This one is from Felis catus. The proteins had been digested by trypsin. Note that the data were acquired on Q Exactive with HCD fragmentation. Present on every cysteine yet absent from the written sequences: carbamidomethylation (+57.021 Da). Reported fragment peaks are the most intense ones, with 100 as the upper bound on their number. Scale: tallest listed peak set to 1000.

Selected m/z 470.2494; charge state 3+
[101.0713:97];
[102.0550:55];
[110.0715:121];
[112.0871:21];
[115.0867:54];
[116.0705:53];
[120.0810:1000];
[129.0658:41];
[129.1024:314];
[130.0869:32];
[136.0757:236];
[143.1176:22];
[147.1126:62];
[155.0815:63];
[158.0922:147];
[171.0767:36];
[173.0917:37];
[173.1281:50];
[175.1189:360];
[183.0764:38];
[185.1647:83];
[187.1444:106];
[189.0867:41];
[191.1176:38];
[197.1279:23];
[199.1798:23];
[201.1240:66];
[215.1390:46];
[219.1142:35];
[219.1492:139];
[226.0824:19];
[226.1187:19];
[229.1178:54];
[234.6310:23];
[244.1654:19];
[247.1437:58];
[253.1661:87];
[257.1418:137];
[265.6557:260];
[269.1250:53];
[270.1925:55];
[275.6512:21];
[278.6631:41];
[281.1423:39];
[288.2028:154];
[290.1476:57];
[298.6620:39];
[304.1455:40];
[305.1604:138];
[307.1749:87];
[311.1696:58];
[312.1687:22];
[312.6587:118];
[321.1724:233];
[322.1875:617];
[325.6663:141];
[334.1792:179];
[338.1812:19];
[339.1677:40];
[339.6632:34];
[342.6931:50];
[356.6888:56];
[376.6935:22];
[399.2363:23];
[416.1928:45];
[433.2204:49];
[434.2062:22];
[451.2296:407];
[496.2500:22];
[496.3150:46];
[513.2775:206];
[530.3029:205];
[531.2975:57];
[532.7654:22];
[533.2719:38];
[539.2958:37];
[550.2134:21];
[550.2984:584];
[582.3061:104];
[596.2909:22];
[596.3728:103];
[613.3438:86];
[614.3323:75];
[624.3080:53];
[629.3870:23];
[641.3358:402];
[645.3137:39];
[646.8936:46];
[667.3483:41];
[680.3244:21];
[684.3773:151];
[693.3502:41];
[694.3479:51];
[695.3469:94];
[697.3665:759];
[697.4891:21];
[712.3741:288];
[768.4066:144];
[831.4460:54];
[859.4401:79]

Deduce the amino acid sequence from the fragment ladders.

The 3+ precursor at m/z 470.2494 corresponds to a neutral mass of 1407.726 Da.

The y ions, taken from the C-terminus, build up from water plus a proton (19.018):
y1 175.1189: +156.1011 = R
y2 322.1875: +147.0686 = F
y3 451.2296: +129.0421 = E
y4 550.2984: +99.0688 = V
y5 697.3665: +147.0681 = F
y6 768.4066: +71.0401 = A
Whole peptide (MH+) minus the last y ion: 640.33 = a stretch of undetermined residues

b-ion series, N-terminus onward, starting at 1.007 (a proton):
b2 270.1925: +269.1852 = a gap that may be L/I + R (this step gives no order)
b3 399.2363: +129.0438 = E
b4 513.2775: +114.0412 = N
b5 641.3358: +128.0583 = Q
b6 712.3741: +71.0383 = A
b7 859.4401: +147.0660 = F

Partial sequence: {269.1852}ENQAFVEFR.

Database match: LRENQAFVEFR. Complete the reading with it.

The gap of 269.1852 is LR, calculated 269.185.
Total: 1407.726 Da calculated, 1407.726 Da from the precursor.

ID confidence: confident, 99%
Peaks accounted for:
- 101.07: immonium Q
- 102.06: immonium E
- 112.09: immonium R-NH3
- 120.08: immonium F
- 158.09: y1-NH3+
- 175.12: y1+
- 191.12: b3-H2O++
- 201.12: int(VE-CO)
- 219.11: int(AF)
- 219.15: int(FV-CO)
- 226.12: y3++
- 229.12: int(VE)
- 247.14: int(FV)
- 253.17: b2-NH3+
- 257.14: b4++
- 270.19: b2+
- 275.65: y4++
- 305.16: y2-NH3+
- 312.17: b5-H2O++
- 312.66: b5-NH3++
- 321.17: b5++
- 322.19: y2+
- 356.69: b6++
- 399.24: b3+
- 433.22: y3-H2O+
- 434.21: y3-NH3+
- 451.23: y3+
- 496.25: b4-NH3+
- 513.28: b4+
- 533.27: y4-NH3+
- 550.30: y4+
- 613.34: a5+
- 624.31: b5-NH3+
- 641.34: b5+
- 684.38: a6+
- 695.35: b6-NH3+
- 697.37: y5+
- 712.37: b6+
- 768.41: y6+
- 831.45: a7+
- 859.44: b7+